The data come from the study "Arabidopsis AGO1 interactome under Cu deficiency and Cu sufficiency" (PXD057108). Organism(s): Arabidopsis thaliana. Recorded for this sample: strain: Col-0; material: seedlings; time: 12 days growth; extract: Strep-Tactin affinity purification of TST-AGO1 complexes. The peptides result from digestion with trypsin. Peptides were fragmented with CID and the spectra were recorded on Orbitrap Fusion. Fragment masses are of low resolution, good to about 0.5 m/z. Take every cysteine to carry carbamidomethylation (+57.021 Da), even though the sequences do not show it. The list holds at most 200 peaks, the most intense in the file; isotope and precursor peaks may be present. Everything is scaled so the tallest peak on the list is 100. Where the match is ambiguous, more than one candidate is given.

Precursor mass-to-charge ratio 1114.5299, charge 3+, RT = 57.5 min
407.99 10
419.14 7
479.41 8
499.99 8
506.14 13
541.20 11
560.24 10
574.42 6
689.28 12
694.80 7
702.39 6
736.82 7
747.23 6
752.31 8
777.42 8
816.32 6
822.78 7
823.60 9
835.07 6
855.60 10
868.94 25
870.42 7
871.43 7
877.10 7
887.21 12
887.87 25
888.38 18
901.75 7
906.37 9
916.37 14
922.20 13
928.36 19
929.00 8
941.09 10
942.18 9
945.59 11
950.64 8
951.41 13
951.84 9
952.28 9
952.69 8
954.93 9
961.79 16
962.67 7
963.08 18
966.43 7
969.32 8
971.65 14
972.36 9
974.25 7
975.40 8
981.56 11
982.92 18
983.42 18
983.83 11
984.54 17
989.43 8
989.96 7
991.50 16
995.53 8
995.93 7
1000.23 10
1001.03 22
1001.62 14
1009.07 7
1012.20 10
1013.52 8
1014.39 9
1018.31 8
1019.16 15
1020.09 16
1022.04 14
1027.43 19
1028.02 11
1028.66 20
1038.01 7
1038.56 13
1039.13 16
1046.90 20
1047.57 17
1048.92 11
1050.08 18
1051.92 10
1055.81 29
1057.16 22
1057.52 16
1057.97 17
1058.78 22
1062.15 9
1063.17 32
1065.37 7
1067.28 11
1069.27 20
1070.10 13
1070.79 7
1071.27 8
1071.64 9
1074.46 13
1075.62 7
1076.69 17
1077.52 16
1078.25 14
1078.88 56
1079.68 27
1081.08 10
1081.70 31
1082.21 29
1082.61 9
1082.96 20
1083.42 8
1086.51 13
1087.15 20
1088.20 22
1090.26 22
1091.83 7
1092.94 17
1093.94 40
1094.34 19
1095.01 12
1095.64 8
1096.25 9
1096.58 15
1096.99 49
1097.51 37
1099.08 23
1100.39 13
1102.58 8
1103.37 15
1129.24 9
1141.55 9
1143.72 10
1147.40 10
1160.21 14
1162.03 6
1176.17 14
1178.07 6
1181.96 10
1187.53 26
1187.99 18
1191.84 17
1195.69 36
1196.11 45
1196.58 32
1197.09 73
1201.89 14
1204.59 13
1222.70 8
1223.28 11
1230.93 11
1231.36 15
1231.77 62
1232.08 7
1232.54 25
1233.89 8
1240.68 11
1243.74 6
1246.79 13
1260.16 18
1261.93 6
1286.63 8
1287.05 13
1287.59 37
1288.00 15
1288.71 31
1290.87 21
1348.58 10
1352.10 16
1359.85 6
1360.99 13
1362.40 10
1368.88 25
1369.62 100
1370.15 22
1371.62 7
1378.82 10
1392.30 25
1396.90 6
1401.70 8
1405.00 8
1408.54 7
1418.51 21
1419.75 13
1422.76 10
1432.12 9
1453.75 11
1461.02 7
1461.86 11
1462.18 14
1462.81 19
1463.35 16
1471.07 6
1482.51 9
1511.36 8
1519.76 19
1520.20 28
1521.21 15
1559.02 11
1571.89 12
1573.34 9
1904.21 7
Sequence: GM[Oxidation]VDSVFQ[Deamidated]APMGTGTHHAVLSSYEYVSQGLR
Estimated confidence: weak
Observed mass: 3340.568 Da
Peak identities: b4 at 419.14; b5 at 506.14; y5 at 560.24; b7 at 752.31; y8 at 951.41; y17(2+) at 974.25; b20(2+) at 1027.43; y20(2+) at 1081.70; y9-NH3 at 1097.51; y21(2+) at 1147.40; y22(2+) at 1195.69; y23(2+) at 1231.36; y24-H2O(2+) at 1286.63; y25(2+) at 1369.62; y12 at 1401.70; y27(2+) at 1462.18; y28(2+) at 1519.76; y14 at 1571.89